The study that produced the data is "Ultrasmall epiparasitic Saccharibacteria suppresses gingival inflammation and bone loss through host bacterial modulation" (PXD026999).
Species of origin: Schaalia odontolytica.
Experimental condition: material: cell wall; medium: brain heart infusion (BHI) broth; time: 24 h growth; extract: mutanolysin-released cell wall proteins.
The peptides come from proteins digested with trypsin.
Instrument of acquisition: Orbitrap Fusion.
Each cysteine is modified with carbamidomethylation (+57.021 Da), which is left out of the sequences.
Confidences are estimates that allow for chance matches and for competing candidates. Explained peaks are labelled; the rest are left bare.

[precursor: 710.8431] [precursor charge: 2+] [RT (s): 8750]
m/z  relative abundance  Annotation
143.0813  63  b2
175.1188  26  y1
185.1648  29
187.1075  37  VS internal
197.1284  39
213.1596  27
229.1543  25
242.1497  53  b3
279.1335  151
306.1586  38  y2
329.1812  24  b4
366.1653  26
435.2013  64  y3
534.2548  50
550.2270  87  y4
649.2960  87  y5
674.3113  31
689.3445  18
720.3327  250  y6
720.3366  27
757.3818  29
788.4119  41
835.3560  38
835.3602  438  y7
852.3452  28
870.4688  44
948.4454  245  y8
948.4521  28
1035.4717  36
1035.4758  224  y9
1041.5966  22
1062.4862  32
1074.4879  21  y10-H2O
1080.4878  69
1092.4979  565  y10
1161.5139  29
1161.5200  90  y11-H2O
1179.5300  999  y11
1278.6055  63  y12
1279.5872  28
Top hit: AAVSGSLDAVDEMR - confident, 99%
Observed mass: 1419.672 Da
Order taken from the database: none